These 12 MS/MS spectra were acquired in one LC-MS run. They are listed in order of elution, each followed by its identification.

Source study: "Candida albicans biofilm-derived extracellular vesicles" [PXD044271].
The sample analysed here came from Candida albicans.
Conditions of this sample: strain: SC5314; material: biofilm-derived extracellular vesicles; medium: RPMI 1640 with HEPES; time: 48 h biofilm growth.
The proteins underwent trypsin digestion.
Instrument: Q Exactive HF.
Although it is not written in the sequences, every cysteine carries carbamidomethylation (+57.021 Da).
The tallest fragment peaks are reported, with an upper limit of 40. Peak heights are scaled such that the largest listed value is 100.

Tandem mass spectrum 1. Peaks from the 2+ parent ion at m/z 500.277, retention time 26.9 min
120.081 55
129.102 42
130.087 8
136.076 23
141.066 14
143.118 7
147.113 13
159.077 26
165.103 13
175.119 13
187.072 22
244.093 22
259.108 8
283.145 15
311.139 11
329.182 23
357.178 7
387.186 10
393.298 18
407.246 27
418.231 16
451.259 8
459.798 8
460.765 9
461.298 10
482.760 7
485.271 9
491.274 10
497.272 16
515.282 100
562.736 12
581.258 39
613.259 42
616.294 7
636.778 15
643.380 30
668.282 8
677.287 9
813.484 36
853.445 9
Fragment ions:
y1-H2O 129.102
y1-NH3 130.087
y1 147.113
a2 159.077
b2 187.072
b3 244.093
a4 329.182
b4 357.178
y8^2+ 407.246
y4 418.231
b5 485.271
p-H2O^2+ 491.274
y5-H2O 497.272
y5 515.282
y6 643.380
y8 813.484
b9 853.445
Proposed peptide: GEGLKPPSSK
Reliability: confident, 99%
Close rivals: none in contention

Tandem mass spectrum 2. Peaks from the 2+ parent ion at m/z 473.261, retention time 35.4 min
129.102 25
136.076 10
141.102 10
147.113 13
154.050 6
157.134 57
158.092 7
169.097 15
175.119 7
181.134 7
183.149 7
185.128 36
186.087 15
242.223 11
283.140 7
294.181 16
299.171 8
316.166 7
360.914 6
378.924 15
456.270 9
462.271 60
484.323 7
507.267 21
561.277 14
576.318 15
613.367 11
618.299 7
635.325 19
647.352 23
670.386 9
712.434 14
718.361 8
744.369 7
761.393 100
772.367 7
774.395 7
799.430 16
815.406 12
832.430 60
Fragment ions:
y1-H2O 129.102
int(PA-CO) 141.102
y1 147.113
a2 157.134
int(AN-CO) 158.092
int(PA) 169.097
b2 185.128
int(AN) 186.087
int(ANP) 283.140
y2 294.181
b3 299.171
int(PAF) 316.166
y4 462.271
y5 576.318
y6 647.352
y7-NH3 744.369
y7 761.393
y8-NH3 815.406
y8 832.430
Proposed peptide: LANANPAFK
Reliability: confident, 99%
Close rivals: none in contention

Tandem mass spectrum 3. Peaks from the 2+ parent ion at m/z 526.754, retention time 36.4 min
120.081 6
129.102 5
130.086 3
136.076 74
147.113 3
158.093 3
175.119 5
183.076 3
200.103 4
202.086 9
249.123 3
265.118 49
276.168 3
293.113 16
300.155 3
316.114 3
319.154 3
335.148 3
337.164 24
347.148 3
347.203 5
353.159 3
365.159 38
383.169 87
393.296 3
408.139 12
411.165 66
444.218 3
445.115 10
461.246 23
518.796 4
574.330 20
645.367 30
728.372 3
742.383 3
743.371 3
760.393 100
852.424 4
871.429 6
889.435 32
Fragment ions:
imm(Y) 136.076
y1-NH3 158.093
y1 175.119
a2 265.118
y2 276.168
b2 293.113
int(DAL) 300.155
int(EDA) 316.114
y3 347.203
b3 408.139
y4-NH3 444.218
y4 461.246
y5 574.330
y6 645.367
y7-H2O 742.383
y7-NH3 743.371
y7 760.393
y8-H2O 871.429
y8 889.435
Proposed peptide: YEDALNATR
Reliability: confident, 99%
Close rivals: none in contention

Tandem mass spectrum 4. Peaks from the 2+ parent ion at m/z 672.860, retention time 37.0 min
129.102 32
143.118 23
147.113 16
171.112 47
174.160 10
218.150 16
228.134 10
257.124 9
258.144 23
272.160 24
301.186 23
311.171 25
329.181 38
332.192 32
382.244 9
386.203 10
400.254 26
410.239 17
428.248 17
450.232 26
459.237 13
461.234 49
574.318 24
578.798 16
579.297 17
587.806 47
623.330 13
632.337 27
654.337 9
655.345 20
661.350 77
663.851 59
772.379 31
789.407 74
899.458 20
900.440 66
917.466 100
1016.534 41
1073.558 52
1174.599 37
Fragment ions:
y1-H2O 129.102
a2 143.118
y1 147.113
b2 171.112
y2 218.150
int(VQ) 228.134
int(QQ) 257.124
int(TGV) 258.144
b3 272.160
a4 301.186
b4-H2O 311.171
b4 329.181
y3 332.192
y7-H2O^2+ 386.203
a5 400.254
b5-H2O 410.239
b5 428.248
y8-H2O^2+ 450.232
y8^2+ 459.237
y4 461.234
y5 574.318
y11-H2O^2+ 578.798
y11-NH3^2+ 579.297
y11^2+ 587.806
y12^2+ 623.330
y6 661.350
p-H2O^2+ 663.851
y7-NH3 772.379
y7 789.407
y8-H2O 899.458
y8-NH3 900.440
y8 917.466
y9 1016.534
y10 1073.558
y11 1174.599
Proposed peptide: VATGVQQSIENAK
Reliability: confident, 99%
Close rivals: none in contention

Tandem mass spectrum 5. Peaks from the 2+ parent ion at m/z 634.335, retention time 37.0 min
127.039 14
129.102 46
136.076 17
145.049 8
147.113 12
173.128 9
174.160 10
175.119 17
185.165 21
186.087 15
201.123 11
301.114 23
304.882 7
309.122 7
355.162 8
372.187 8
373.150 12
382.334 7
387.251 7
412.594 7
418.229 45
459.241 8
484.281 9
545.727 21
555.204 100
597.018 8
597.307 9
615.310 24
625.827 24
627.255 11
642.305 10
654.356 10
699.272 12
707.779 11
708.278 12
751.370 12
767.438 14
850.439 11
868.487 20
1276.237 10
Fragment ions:
y1-H2O 129.102
y1 147.113
b2 186.087
b3 301.114
y4 418.229
y9^2+ 484.281
p-NH3^2+ 625.827
y6 654.356
b7 751.370
y7 767.438
b8 850.439
y8 868.487
Proposed peptide: ANDVTIHVPSSK
Reliability: confident, 99%
Close rivals: none in contention

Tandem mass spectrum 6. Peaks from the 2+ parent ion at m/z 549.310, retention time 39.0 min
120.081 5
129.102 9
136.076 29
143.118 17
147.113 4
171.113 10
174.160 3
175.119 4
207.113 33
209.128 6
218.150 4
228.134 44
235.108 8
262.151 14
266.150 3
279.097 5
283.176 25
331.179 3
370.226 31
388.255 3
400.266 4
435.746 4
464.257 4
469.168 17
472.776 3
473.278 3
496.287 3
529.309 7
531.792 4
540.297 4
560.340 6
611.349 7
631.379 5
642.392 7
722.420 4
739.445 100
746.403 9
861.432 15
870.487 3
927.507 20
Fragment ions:
y1-H2O 129.102
a2 143.118
y1 147.113
b2 171.113
b3 228.134
y6^2+ 370.226
y3 400.266
y7^2+ 435.746
y8^2+ 464.257
int(PIER) 496.287
y4 529.309
y5 642.392
y6-NH3 722.420
y6 739.445
y7 870.487
y8 927.507
Proposed peptide: GIGMPIERPK
Reliability: confident, 99%
Close rivals: none in contention

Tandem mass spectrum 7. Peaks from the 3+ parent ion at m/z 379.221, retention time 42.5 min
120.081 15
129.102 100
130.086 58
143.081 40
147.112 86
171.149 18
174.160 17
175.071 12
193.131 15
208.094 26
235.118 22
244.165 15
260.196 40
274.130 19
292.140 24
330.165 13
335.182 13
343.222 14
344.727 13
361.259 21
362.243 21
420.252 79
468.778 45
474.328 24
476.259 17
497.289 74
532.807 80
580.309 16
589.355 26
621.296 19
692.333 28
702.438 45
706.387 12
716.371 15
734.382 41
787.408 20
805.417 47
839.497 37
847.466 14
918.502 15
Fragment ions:
y1-H2O 129.102
y1-NH3 130.086
b2 143.081
y1 147.112
int(PH) 235.118
y2 260.196
int(GPH) 292.140
int(IDT) 330.165
y7^2+ 420.252
y8^2+ 468.778
y4 474.328
y9^2+ 497.289
y10^2+ 532.807
y5 589.355
y6 702.438
y7 839.497
Proposed peptide: AAGPHIDTLIK
Reliability: confident, 99%
Close rivals: none in contention

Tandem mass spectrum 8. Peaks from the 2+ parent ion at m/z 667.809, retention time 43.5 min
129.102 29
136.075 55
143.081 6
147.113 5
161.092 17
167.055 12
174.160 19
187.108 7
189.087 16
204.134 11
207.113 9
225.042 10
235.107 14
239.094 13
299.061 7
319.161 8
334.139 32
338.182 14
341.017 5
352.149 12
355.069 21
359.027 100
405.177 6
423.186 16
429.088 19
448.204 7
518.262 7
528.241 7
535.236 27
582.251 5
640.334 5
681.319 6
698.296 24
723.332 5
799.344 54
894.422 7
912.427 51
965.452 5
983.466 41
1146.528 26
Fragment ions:
y1-H2O 129.102
imm(Y) 136.075
y1 147.113
a2 161.092
y2-NH3 187.108
b2 189.087
y2 204.134
int(YA-CO) 207.113
int(YA) 235.107
y3 319.161
b3-H2O 334.139
b3 352.149
b4-H2O 405.177
b4 423.186
y4 448.204
b5-H2O 518.262
y5 535.236
y6 698.296
y7 799.344
y8-H2O 894.422
y8 912.427
y9-H2O 965.452
y9 983.466
y10 1146.528
Proposed peptide: TSYALTYSEDGK
Reliability: confident, 99%
Close rivals: none in contention

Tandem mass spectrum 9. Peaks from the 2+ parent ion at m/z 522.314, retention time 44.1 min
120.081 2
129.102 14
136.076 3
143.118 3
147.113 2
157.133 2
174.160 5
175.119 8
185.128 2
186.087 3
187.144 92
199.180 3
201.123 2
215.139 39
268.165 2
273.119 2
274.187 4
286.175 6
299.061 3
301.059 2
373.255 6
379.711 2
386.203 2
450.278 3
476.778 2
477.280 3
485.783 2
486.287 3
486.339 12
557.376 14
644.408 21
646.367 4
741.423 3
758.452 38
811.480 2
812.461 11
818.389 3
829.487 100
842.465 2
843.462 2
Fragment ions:
int(LA-CO) 157.133
y1 175.119
int(LA) 185.128
int(AN) 186.087
a2 187.144
b2 215.139
b3-H2O 268.165
int(ANS) 273.119
y2 274.187
b3 286.175
y3 373.255
int(LANS) 386.203
y4 486.339
y5 557.376
y6 644.408
y7-NH3 741.423
y7 758.452
y8-H2O 811.480
y8-NH3 812.461
y8 829.487
Proposed peptide: TLANSALVVR
Reliability: confident, 99%
Close rivals: none in contention

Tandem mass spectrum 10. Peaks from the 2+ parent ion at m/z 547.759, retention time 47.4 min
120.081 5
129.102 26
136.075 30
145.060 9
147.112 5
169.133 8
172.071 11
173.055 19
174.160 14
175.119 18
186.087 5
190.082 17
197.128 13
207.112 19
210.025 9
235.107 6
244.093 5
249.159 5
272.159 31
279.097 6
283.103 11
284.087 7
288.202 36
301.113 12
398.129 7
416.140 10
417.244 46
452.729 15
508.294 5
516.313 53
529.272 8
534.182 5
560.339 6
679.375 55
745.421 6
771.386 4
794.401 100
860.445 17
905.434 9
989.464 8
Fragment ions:
imm(Y) 136.075
a2 145.060
b2 173.055
y1 175.119
int(GQ) 186.087
int(QD) 244.093
int(DY) 279.097
b3-H2O 283.103
b3-NH3 284.087
y2 288.202
b3 301.113
b4-H2O 398.129
b4 416.140
y3 417.244
y7-H2O^2+ 452.729
y4 516.313
y5 679.375
y6 794.401
y7-NH3 905.434
Proposed peptide: DGQDYVEIR
Reliability: confident, 99%
Close rivals: none in contention

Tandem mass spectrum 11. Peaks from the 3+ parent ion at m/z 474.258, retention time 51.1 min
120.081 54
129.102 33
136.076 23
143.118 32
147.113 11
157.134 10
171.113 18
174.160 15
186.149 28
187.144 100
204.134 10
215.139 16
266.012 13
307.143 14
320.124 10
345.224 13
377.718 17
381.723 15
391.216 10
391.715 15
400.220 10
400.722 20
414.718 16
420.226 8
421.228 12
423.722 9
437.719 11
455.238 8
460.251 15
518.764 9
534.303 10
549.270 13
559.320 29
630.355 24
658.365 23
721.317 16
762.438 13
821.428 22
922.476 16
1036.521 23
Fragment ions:
imm(F) 120.081
y1-H2O 129.102
imm(Y) 136.076
int(AV-CO) 143.118
y1 147.113
int(AV) 171.113
a2 187.144
y2 204.134
b2 215.139
int(GFHI) 455.238
y9^2+ 518.764
y6 658.365
y7 821.428
y8 922.476
y9 1036.521
Proposed peptide: TIAVNTYGFHIGK
Reliability: confident, 99%
Close rivals: none in contention

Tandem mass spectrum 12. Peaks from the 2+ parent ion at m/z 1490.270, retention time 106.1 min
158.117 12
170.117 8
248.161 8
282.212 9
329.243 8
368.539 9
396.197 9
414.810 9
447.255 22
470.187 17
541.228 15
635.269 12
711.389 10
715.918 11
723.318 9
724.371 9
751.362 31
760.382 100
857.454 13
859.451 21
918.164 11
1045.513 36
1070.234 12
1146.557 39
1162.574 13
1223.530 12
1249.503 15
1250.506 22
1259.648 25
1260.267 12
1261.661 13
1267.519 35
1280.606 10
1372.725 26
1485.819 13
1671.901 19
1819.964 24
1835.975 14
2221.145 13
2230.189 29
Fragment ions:
y2 248.161
y4 447.255
int(PGGEE) 470.187
b6 541.228
b8 751.362
y7 760.382
y8 859.451
y10 1045.513
y11 1146.557
y12 1259.648
y13 1372.725
y14 1485.819
y15 1671.901
Proposed peptide: APGGEEPLPEALFWLLLTGEVPTDAQTK
Reliability: fairly confident, 90%
Close rivals: none in contention